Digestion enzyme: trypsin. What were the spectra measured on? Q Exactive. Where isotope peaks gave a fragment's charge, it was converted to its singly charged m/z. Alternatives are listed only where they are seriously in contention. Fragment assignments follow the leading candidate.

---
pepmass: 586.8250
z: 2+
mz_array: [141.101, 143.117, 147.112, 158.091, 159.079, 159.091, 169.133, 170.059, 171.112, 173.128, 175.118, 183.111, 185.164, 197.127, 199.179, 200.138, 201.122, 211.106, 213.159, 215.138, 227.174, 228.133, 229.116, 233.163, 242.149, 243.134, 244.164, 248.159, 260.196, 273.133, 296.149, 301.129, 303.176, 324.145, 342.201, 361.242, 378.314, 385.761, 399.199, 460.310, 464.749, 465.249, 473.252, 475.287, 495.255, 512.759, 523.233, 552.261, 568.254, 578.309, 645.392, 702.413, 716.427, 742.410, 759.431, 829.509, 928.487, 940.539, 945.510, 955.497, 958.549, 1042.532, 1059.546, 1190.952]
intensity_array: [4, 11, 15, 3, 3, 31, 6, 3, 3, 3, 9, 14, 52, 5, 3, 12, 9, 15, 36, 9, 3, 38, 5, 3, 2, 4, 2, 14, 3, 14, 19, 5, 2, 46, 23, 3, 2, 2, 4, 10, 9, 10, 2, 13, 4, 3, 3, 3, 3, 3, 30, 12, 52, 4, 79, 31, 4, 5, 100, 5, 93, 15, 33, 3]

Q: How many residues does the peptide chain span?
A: It has 10 residues.

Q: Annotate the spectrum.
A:
- 147.112: y1 +K
- 248.159: y2 +T
- 361.242: y3 +I
- 475.287: y4 +N
- 702.413: y6 +NL
- 759.431: y7 +G
- 945.510: y8 +W
- 473.252: y8++
- 1059.546: y9 +N
- 228.133: b2 +IN
- 742.410: y7-NH3
- 928.487: y8-NH3
- 464.749: y8-NH3++
- 1042.532: y9-NH3
- 211.106: b2-NH3
- 568.254: b5-NH3
- 200.138: a2
- 578.309: precursor-NH3++
- 197.127: internal-IT-H2O
- 215.138: internal-IT
- 273.133: internal-NW-CO
- 301.129: internal-NW
- 399.199: internal-GNLN
- 159.091: imm. W
- 465.249: y8-NH3++ M+1

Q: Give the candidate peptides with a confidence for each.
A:
  INWGNLNITK, probability 0.99

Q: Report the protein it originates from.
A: Bifunctional glutamate/proline--tRNA ligase (EPRS1, P07814), residues 569 to 578.